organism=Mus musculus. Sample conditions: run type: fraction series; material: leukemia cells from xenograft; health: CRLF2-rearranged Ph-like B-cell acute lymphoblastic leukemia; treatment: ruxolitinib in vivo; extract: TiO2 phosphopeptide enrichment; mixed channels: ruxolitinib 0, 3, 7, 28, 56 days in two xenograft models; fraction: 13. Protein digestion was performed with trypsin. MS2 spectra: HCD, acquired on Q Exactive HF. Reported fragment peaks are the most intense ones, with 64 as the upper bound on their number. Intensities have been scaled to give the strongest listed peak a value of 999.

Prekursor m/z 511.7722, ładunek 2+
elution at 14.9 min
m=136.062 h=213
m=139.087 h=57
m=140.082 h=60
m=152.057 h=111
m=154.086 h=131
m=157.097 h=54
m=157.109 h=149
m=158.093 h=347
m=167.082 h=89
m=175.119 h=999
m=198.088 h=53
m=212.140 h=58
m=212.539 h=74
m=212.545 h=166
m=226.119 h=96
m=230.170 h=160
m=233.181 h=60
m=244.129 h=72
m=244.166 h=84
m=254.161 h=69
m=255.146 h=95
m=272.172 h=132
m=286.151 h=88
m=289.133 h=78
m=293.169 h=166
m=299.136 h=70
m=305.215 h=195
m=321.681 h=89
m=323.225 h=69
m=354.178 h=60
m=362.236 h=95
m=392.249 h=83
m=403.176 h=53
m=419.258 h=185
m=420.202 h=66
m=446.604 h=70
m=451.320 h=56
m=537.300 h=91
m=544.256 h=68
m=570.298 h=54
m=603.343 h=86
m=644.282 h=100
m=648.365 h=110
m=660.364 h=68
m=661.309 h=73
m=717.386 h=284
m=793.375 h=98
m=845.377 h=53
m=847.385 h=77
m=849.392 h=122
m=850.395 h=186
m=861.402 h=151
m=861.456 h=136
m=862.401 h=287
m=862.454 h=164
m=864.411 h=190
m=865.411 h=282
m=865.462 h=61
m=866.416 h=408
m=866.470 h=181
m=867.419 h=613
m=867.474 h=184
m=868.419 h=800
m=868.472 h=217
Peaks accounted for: y1-H2O at 157.109, y1-NH3 at 158.093, y1 at 175.119, y2-NH3 at 289.133, internal GPSG at 299.136, intact tag at 305.215, b1 at 362.236, y4-NH3 at 403.176, b2 at 419.258, y4 at 420.202, b4 at 603.343, y7-NH3 at 644.282, b5 at 660.364, y7 at 661.309, b6 at 717.386
Call: [TMTpro]-GGPSGGMR
Confidence in the match: 99%
Mods: a TMTpro tag on the N-terminus
Formula: C35[13C]7H72N12[15N]2O13S
Calculated monoisotopic mass: 1021.5300 Da
Bond coverage: 6 of 7
Protein match: Ras GTPase-activating protein-binding protein 1 (G3bp1, P97855)
Protein positions: 434-441
Protein's organism: Mus musculus
Order not shown by the fragments: P3-S4